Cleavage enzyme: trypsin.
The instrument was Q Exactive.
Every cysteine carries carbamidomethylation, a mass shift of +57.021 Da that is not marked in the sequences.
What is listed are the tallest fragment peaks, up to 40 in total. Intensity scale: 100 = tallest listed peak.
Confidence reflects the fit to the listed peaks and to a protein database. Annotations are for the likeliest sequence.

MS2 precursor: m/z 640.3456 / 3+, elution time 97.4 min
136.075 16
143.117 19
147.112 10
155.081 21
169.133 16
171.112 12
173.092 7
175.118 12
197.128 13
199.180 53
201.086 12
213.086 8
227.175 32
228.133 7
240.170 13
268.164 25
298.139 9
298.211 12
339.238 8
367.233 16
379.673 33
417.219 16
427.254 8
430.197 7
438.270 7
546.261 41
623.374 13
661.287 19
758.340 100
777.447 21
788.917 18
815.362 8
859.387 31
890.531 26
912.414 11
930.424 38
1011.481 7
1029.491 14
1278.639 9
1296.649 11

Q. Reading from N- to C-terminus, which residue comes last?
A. Arginine, written R.

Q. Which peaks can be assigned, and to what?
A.
- 175.118: y1
- 417.219: y4
- 546.261: y5
- 661.287: y6
- 758.340: y7
- 379.673: y7^2+
- 859.387: y8
- 430.197: y8^2+
- 930.424: y9
- 1029.491: y10
- 1296.649: y13
- 227.175: b2
- 298.211: b3
- 427.254: b4
- 623.374: b6
- 777.447: b8
- 890.531: b9
- 912.414: y9-H2O
- 1011.481: y10-H2O
- 1278.639: y13-H2O
- 199.180: a2
- 143.117: internal-GI-CO
- 155.081: internal-PG
- 169.133: internal-PV-CO
- 171.112: internal-GI
- 173.092: internal-AT
- 197.128: internal-PV
- 201.086: internal-AE
- 213.086: internal-PD
- 268.164: internal-PGI
- 298.139: internal-AEP
- 367.233: internal-VPGI
- 438.270: internal-PGIVA

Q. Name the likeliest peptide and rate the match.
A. LIAEPVPGIVATPDEGNAR
Estimated confidence: very strong, 99%

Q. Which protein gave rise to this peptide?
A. Ubiquitin conjugating enzyme E2 N (ube2nb, A0A671UG88), residues 25 to 43; it is shared, with other genes numbering 1.

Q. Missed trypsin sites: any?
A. Zero.